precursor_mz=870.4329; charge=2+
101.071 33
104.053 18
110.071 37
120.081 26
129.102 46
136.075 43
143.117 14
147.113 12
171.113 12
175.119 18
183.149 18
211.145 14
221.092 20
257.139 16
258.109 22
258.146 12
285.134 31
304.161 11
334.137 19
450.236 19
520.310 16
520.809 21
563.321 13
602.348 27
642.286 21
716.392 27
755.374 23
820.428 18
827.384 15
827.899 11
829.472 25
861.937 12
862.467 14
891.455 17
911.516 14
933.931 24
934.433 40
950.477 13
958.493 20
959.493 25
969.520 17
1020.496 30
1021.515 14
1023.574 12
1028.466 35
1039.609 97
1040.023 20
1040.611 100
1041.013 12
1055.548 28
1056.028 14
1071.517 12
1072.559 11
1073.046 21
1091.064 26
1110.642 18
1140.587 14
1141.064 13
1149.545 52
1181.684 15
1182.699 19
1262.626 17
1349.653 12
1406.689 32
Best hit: YGIGSIEEAEQLCLSK (very high, 99%)
Modifications: none
Elemental formula: C75H122N18O27S
Theoretical neutral mass: 1738.8448 Da
Backbone bonds with an ion: 11 of 15
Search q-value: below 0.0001
Organism: Akkermansia muciniphila
Measured neutral mass: 1738.851 Da
Order not shown by the fragments: Y1-G2, E10-Q11, C13-S15
Fragment assignments:
mz,ion
147.113,y1
450.236,y4
563.321,y5
820.428,y7
891.455,y8
1020.496,y9
1149.545,y10
1262.626,y11
1349.653,y12
1406.689,y13
221.092,b2
129.102,y1-H2O
101.071,Imm-Q
136.075,Imm-Y
Probable second peptide in the scan: HFLEDIKDGVYDGYVDMGIQAAPILNPAMRK (4+, m/z 869.94): b2 285.134, b5 642.286, b6 755.374, y7 829.472, y9 1039.609, y10 1110.642, y11 1181.684

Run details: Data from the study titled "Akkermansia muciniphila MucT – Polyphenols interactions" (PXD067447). The sample was sourced from Akkermansia muciniphila ATCC BAA-835. Peptides were produced with trypsin as the protease. Recorded with HCD fragmentation (instrument: Orbitrap Exploris 480).